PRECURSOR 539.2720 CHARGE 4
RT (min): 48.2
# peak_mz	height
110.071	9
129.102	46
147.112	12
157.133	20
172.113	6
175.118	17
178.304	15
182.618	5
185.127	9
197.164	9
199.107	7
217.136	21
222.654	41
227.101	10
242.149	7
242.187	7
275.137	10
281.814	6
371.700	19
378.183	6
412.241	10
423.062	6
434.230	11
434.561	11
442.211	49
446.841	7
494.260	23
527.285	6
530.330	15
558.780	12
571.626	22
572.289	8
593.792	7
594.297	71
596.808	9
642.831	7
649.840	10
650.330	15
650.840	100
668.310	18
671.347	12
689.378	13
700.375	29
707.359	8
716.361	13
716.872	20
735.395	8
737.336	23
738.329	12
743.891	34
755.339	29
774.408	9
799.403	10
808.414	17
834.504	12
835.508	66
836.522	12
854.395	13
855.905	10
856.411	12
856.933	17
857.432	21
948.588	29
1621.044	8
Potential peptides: unidentified

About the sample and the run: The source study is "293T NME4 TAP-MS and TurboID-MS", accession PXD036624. The sample is from Homo sapiens. HEK293T cells stably expressing NME4 fused to an SFB triple tag or to TurboID were used. Interacting proteins were identified by tandem affinity purification-MS or by proximity biotinylation-MS, with two runs each. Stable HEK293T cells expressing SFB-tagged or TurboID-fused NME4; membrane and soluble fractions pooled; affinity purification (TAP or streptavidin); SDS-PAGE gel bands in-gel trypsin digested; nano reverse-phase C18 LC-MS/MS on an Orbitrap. Cleavage enzyme: trypsin. These are HCD spectra acquired on Q Exactive HF.